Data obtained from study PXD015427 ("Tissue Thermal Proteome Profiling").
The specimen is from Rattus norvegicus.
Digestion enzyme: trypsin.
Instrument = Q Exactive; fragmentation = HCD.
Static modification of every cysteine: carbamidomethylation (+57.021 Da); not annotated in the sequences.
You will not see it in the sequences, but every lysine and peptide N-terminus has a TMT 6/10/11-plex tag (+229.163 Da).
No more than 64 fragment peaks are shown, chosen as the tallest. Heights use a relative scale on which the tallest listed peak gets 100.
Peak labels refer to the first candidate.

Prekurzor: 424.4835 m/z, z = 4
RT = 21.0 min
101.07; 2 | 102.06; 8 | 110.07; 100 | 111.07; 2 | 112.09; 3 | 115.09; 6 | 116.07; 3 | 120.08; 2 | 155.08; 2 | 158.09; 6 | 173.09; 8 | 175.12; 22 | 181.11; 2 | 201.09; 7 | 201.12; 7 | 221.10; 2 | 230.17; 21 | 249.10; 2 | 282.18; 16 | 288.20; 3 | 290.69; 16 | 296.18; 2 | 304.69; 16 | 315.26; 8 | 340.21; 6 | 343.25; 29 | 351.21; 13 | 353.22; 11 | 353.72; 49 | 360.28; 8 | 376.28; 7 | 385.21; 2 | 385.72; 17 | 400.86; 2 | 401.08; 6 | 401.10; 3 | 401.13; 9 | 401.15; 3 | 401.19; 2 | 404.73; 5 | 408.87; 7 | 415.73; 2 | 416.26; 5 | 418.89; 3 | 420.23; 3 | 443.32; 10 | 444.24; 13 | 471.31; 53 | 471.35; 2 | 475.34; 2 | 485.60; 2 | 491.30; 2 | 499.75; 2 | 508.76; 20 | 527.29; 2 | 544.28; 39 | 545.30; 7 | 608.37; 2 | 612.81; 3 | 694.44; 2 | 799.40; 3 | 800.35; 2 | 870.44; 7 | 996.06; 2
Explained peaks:
* 175.12 = y1 +R
* 288.20 = y2 +L
* 416.26 = y3 +Q
* 545.30 = y4 +E
* 351.21 = y5++ +R
* 444.24 = y7++ +AD
* 508.76 = y8++ +E
* 544.28 = y9++ +A
* 612.81 = y10++ +H
* 408.87 = y10+++
* 343.25 = b1 +L
* 471.31 = b2 +Q
* 608.37 = b3 +H
* 304.69 = b3++
* 340.21 = b4++ +A
* 404.73 = b5++ +E
* 158.09 = y1-NH3
* 527.29 = y4-H2O
* 799.40 = y6-NH3
* 870.44 = y7-NH3
* 499.75 = y8-H2O++
* 296.18 = b3-NH3++
* 315.26 = a1
* 443.32 = a2
* 420.23 = precursor-NH3++++
* 173.09 = int(AE-CO)
* 201.09 = int(AE)
* 101.07 = imm(Q)
* 102.06 = imm(E)
* 110.07 = imm(H)
* 112.09 = imm(R-NH3)
* 230.17 = cleaved tag
Possible sequences: {"LQHAEADREQLR": 0.99}
Mods: only the fixed ones
Theoretical neutral mass: 1693.9063 Da
Matched intensity: 69%
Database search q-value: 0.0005
Protein match: Ski oncogene (Ski, A0A0G2K628)
Organism: Rattus norvegicus